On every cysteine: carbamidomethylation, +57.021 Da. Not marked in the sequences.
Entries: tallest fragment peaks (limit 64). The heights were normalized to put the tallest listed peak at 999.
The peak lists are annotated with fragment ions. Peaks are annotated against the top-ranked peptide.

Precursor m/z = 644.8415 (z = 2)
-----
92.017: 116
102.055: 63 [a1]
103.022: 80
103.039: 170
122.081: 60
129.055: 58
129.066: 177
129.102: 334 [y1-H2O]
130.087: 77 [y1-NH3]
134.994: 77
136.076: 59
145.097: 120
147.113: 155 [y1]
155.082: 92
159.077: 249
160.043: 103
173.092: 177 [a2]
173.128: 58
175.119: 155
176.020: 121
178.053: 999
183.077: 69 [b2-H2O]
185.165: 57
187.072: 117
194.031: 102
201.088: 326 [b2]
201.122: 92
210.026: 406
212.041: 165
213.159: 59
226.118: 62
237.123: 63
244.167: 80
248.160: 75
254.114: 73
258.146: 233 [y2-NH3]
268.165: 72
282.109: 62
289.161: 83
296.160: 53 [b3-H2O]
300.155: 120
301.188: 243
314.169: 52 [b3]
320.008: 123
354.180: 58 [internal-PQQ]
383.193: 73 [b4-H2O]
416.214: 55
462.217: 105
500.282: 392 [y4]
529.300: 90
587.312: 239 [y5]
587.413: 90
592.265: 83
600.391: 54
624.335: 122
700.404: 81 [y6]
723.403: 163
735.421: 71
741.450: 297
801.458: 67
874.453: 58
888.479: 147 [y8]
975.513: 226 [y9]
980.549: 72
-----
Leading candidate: EAISSTISPQQK [confident]
Mods: none
Chemical formula: C54H93N15O21
Backbone bonds with an ion: 7 of 11
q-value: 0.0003
Protein match: AP-1 accessory protein LAA1 (LAA1, P39526)
Location: 1974-1985
Protein's organism: Saccharomyces cerevisiae
Precursor neutral mass: 1287.668 Da

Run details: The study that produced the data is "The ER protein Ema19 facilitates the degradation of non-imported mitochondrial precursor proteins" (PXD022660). Species listed for the study: Chlamydomonas reinhardtii and Saccharomyces cerevisiae. Proteins were subjected to digestion with trypsin. Acquisition was done on Q Exactive HF. The software merged each recognised isotope cluster into one peak at charge 1.